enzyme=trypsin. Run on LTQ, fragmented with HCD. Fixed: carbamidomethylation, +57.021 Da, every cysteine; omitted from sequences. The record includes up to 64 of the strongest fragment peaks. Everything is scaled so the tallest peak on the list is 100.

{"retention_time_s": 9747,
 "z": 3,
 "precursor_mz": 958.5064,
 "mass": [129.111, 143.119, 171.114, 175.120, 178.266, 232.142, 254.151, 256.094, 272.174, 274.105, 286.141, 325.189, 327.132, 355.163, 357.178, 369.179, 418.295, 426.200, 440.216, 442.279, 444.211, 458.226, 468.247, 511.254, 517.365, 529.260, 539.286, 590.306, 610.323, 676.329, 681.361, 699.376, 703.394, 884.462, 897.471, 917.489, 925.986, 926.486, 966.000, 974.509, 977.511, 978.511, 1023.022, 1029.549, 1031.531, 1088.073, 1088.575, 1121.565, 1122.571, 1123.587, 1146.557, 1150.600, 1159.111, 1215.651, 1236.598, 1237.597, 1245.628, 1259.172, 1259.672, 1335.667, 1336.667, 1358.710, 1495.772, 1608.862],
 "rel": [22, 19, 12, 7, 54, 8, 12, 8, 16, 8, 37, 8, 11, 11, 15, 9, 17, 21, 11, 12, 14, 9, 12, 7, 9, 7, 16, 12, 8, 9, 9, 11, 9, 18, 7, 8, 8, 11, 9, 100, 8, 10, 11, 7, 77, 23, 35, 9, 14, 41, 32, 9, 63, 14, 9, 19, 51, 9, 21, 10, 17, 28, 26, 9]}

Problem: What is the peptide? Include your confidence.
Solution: AVDASIAALNPGGQLHIVDFGQQEGLPR
Confidence: 0.99

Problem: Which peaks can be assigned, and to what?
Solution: 974.509 = y18^2+, 1031.531 = y9, 1159.111 = y22^2+, 1245.628 = y11, 1123.587 = y21^2+, 286.141 = b3, 1088.575 = b22^2+ isotope, 1146.557 = y10, 1358.710 = y12, 1495.772 = y13, 1088.073 = b22^2+, 1259.672 = y24^2+ isotope, 426.200 = b5-H2O, 143.119 = a2, 884.462 = y8, 272.174 = y2, 539.286 = b6-H2O, 357.178 = b4, 1215.651 = y23^2+, 444.211 = b5, 442.279 = y4, 171.114 = b2, 590.306 = int(PGGQLH), 1023.022 = y19-NH3^2+, 699.376 = b8, 926.486 = y17^2+ isotope, 966.000 = y18-NH3^2+, 681.361 = b8-H2O, 1608.862 = y14, 1259.172 = y24^2+, 1150.600 = y22-NH3^2+, 325.189 = int(LNP), 925.986 = y17^2+, 274.105 = int(DAS), 610.323 = b7-H2O, 256.094 = int(DAS-H2O), 897.471 = y16^2+, 175.120 = y1

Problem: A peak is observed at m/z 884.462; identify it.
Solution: At m/z 884.462: y8, corresponding to the last 8 residues (GQQEGLPR), charge 1+.

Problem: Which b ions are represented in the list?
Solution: b2, b3, b4, b5, b8 and b22.